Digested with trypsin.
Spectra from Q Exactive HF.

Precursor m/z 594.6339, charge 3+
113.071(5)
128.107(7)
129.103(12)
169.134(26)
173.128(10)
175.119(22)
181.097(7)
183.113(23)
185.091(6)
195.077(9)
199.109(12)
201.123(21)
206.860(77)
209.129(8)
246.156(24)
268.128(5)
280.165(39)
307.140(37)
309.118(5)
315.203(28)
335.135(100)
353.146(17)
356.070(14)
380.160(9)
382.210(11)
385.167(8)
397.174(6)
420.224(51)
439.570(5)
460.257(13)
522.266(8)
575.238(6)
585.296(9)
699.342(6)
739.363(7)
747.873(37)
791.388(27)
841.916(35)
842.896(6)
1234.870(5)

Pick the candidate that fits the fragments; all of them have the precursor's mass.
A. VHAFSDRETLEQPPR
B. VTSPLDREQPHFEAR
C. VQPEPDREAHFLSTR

Candidate B.

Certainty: 99%
Fragment annotation: 175.119 y1, 246.156 y2, 522.266 y4, 585.296 y9^2, 699.342 y11^2, 747.873 y12^2, 791.388 y13^2, 841.916 y14^2, 201.123 b2, 183.113 b2-H2O, 173.128 a2